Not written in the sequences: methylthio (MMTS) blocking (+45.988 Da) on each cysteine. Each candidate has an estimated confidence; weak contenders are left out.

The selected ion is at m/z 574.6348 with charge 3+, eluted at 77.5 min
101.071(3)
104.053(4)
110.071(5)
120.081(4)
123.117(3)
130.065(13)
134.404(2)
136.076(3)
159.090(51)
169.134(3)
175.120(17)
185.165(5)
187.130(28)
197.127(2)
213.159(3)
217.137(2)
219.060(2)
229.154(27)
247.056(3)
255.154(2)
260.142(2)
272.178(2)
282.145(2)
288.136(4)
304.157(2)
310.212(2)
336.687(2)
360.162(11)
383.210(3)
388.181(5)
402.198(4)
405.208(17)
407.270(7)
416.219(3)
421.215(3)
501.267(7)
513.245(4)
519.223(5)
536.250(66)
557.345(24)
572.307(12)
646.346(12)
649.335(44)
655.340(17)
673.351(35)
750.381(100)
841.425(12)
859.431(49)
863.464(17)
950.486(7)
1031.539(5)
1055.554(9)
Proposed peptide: KGTDVATWITIMTER (99%)
Elemental formula: C75H124N20O24S; Precursor error: +0.4 ppm; Explained intensity: 71%; Bond coverage: 10 of 14; From protein: Annexin (ANXA2, A0AAD8FQM1); Position in protein: 205-219; Observed mass: 1720.883 Da
Peaks accounted for:
101.071(3) ?
104.053(4) immonium M
110.071(5) ?
120.081(4) ?
123.117(3) ?
130.065(13) ?
134.404(2) ?
136.076(3) ?
159.090(51) immonium W
169.134(3) ?
175.120(17) y1
185.165(5) ?
187.130(28) ?
197.127(2) ?
213.159(3) ?
217.137(2) ?
219.060(2) ?
229.154(27) ?
247.056(3) ?
255.154(2) ?
260.142(2) ?
272.178(2) ?
282.145(2) ?
288.136(4) internal TW
304.157(2) ?
310.212(2) ?
336.687(2) ?
360.162(11) ?
383.210(3) ?
388.181(5) y3-NH3
402.198(4) b4
405.208(17) y3
407.270(7) ?
416.219(3) ?
421.215(3) b8-H2O^2
501.267(7) b5
513.245(4) ?
519.223(5) y4-NH3
536.250(66) y4
557.345(24) ?
572.307(12) b6
646.346(12) ?
649.335(44) y5
655.340(17) b7-H2O
673.351(35) b7
750.381(100) y6
841.425(12) b8-H2O
859.431(49) b8
863.464(17) y7
950.486(7) ?
1031.539(5) y8-H2O
1055.554(9) b10-H2O

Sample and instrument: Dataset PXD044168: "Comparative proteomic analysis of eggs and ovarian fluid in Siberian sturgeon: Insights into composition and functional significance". Species sampled: Acipenser baerii. The proteins underwent trypsin digestion. The mass spectrometer used for acquisition was Orbitrap Exploris 480.